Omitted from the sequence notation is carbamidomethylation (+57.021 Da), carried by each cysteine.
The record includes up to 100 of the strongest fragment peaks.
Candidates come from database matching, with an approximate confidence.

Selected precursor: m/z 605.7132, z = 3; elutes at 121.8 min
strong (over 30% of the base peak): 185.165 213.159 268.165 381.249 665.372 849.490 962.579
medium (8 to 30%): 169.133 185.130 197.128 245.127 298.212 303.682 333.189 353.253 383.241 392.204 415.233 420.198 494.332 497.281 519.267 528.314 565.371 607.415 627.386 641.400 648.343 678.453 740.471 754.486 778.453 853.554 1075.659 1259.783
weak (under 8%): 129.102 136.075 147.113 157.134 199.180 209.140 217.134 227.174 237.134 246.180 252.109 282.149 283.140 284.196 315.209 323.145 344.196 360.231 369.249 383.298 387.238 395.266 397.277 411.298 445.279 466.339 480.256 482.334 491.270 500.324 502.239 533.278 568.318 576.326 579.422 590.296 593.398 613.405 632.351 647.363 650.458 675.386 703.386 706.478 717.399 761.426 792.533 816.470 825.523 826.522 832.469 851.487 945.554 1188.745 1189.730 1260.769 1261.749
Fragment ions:
y1 +K 147.11
y2 +V 246.18
y3 +H 383.24
y4 +N 497.28
y5 +A 568.32
y6 +P 665.37
y6++ 333.19
y7 +L 778.45
y8 +A 849.49
y9 +L 962.58
y10 +L 1075.66
y11 +L 1188.75
y12 +A 1259.78
b2 +IV 213.16
b3 +F 360.23
b6 +PVA 627.39
b7 +L 740.47
b8 +L 853.55
y1-H2O 129.10
y4-NH3 480.26
y6-NH3 648.34
y7-NH3 761.43
y8-NH3 832.47
y9-NH3 945.55
a2 185.17
internal-AL-CO 157.13
internal-PV-CO 169.13
internal-AL 185.13
internal-PV 197.13
internal-LL-CO 199.18
internal-HV-CO 209.14
internal-FP-CO 217.13
internal-LL 227.17
internal-HV 237.13
internal-FP 245.13
internal-NH 252.11
internal-PVA 268.17
internal-PAN 283.14
internal-VAL 284.20
internal-ALL 298.21
internal-ANH 323.15
internal-VFP 344.20
internal-PVAL 381.25
internal-LALP 395.27
internal-ALLL 411.30
internal-FPVA 415.23
internal-PANH 420.20
internal-PVALL 494.33
internal-PANHV 519.27
internal-PVALLL 607.42
Proposed peptide: IVFPVALLLALPANHVK (high, 99%)
Elemental formula: C89H147N21O19; Calculated mass: 1814.1182 Da; Precursor error: -0.2 ppm; Share of listed intensity explained: 78%; Bonds covered: 14 of 16; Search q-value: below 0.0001; Precursor neutral mass: 1814.118 Da; Stretches of unproven order: I1-V2, P4-V5

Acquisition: Species sampled: Streptococcus mutans serotype C. Conditions of this sample: material: cytoplasmic membrane; medium: Terleckyj defined medium; genotype: wild type. Digestion of the proteins employed trypsin. Analysis was carried out on Q Exactive HF.